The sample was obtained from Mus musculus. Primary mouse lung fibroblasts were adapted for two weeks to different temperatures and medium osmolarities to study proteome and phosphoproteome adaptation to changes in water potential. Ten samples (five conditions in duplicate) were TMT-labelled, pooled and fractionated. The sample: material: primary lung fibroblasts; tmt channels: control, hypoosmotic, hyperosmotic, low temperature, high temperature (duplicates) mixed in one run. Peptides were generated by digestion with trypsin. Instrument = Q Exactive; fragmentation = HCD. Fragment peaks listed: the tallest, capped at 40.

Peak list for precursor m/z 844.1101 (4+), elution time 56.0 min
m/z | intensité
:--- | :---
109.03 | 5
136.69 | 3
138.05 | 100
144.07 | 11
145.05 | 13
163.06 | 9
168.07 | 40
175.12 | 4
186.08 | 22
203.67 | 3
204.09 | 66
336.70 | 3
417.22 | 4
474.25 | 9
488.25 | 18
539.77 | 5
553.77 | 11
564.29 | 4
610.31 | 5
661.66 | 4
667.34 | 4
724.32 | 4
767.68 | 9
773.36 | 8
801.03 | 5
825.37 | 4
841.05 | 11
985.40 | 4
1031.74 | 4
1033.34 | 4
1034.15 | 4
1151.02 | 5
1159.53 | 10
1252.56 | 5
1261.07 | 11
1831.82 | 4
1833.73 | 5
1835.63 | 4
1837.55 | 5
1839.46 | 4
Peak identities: 175.12 y1 +R; 417.22 y4 +GQG; 564.29 y5 +F; 724.32 y6 +C[+57.0215]; 825.37 y7 +T; 985.40 y8 +C[+57.0215]; 488.25 b6 2+; 553.77 b7 2+ +M; 610.31 b8 2+ +L; 667.34 b9 2+ +N; 138.05 HexNAc fragment oxonium; 144.07 HexNAc fragment oxonium; 168.07 HexNAc-2H2O oxonium; 186.08 HexNAc-H2O oxonium; 204.09 HexNAc oxonium; 773.36 Y0 3+; 841.05 Y1 3+; 1159.53 Y0 2+; 1261.07 Y1 2+
Proposed peptide: [+229.1629]-RHEEGHMLN[+1054.3700]C[+57.0215]TC[+57.0215]FGQGR at M+1 - probable, 90%
Chemical formula: C131[13C]4H215N34[15N]O59S3; Calculated monoisotopic mass: 3371.4166 Da; From protein: Fibronectin (Fn1, P11276); Location: 534-550; Species: Mus musculus; Measured neutral mass: 3372.411 Da (M+1 peak)